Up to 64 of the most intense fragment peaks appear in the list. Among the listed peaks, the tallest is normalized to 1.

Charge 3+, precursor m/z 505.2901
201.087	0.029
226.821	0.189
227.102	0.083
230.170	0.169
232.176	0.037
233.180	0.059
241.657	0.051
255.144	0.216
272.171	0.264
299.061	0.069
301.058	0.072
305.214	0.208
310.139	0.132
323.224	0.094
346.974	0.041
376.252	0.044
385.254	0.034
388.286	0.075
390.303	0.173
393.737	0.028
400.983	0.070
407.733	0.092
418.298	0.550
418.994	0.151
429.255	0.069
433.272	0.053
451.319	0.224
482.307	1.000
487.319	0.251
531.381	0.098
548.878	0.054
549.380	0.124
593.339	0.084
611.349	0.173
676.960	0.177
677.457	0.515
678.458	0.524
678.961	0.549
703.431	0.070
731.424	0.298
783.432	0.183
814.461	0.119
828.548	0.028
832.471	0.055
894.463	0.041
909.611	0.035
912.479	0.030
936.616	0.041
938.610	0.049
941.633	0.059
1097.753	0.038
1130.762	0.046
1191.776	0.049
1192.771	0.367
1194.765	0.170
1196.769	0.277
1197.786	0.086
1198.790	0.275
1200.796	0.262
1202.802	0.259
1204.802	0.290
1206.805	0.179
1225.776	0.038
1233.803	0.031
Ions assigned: 482.31 is y4, 418.30 is b1, 731.42 is b4, 272.17 is y2, 487.32 is b2-H2O, 255.14 is y2-NH3, 305.21 is whole tag, 783.43 is y7, 611.35 is y5, 390.30 is a1, 814.46 is b5-H2O, 593.34 is y5-H2O, 703.43 is a4, 832.47 is b5, 241.66 is y4 2+, 894.46 is y8-H2O, 385.25 is y3, 912.48 is y8
Match: (tmtpro)-ISPETAEPIPR
Certainty: very high
Modified residues: a TMTpro tag on the N-terminus; Calculated monoisotopic mass: 1512.8472 Da; Share of listed intensity explained: 37%; Cleavages seen: 8 of 10; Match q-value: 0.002; Measured neutral mass: 1512.848 Da; Order not shown by the fragments: S2-P3, P10-R11

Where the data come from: Protein cleavage by trypsin. The peptides were measured on Orbitrap Fusion Lumos.